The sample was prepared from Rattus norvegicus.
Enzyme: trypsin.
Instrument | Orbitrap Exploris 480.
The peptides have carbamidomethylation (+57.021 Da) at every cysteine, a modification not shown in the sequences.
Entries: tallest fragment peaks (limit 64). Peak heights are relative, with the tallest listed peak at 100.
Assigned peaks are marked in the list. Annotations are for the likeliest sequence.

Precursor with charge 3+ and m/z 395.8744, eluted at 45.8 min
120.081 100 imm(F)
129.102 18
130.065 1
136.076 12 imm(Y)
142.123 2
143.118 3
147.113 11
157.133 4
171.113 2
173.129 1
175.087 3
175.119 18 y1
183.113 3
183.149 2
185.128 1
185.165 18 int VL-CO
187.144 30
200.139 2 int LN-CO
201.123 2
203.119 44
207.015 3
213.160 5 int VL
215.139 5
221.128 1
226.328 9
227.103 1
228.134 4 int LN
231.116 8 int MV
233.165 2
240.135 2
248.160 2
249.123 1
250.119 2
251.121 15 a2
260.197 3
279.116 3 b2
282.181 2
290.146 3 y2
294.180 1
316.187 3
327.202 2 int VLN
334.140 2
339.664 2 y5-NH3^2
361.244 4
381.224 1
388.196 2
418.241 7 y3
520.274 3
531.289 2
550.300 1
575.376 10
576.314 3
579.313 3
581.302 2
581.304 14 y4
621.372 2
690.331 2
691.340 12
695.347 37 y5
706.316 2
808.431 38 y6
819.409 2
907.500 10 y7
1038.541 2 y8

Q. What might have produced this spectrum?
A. FMVLNYKDR
Conf.: 99%
Not ruled out: -

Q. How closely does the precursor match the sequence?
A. Error in ppm: +0.1 (calculated m/z 395.8743).